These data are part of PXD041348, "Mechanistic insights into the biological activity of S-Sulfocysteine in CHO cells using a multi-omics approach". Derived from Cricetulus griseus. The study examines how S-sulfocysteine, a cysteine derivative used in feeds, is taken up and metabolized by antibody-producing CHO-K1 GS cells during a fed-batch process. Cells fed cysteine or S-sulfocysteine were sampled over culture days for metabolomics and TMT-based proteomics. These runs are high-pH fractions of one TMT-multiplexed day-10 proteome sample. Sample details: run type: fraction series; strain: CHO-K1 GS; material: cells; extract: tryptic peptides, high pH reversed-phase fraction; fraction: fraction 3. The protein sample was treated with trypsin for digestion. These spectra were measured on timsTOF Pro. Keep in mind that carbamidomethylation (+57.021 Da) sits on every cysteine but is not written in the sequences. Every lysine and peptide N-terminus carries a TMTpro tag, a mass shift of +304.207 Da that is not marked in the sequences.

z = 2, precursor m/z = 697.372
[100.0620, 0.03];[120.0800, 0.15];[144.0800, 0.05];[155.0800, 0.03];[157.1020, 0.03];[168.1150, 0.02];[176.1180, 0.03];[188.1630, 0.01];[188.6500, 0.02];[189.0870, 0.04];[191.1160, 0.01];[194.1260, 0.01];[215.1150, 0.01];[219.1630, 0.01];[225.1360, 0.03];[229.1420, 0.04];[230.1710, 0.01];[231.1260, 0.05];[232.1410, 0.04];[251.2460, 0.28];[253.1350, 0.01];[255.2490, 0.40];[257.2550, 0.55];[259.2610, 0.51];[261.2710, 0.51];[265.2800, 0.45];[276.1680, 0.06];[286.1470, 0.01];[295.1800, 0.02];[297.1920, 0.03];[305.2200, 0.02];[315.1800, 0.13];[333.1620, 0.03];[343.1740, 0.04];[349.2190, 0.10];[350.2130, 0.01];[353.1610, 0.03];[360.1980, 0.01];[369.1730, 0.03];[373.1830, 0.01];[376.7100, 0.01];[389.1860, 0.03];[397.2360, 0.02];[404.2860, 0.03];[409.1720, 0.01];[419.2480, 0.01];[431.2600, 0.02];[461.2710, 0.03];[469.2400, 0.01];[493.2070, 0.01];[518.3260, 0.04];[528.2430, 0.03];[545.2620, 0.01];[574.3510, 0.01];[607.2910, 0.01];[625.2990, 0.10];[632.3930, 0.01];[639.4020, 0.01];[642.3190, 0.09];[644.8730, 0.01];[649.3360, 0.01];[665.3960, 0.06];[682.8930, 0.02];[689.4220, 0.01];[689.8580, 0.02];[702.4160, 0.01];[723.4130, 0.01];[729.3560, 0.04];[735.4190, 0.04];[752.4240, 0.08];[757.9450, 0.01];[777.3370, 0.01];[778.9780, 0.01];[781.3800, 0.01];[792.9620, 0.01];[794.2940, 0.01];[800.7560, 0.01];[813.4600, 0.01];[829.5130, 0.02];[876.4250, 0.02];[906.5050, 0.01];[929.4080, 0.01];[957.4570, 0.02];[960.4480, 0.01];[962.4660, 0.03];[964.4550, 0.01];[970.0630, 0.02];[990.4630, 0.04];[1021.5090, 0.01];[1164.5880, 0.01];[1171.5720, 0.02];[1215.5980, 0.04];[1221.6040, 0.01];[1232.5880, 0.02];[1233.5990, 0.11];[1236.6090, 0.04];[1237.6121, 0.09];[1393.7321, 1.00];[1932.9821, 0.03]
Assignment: VNFSPPGDTR, probability 0.90
Mods: only the fixed ones
Chemical formula: C55[13C]7H97N15[15N]2O19
Calculated mass: 1392.7322 Da
Matched intensity: 12%
Bond coverage: 6 of 9
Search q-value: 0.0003
Source protein: Hydroxymethylglutaryl-CoA synthase (Hmgcs2, G3HP76)
Protein positions: 474-483
Residues the ladder does not order: P6-D8, T9-R10
Labelled peaks:
| m/z | ion |
|---|---|
| 276.1680 | y2 |
| 545.2620 | y5 |
| 642.3190 | y6 |
| 729.3560 | y7 |
| 876.4250 | y8 |
| 990.4630 | y9 |
| 404.2860 | b1 |
| 518.3260 | b2 |
| 665.3960 | b3 |
| 752.4240 | b4 |
| 373.1830 | y3-H2O |
| 528.2430 | y5-NH3 |
| 625.2990 | y6-NH3 |
| 120.0800 | imm F |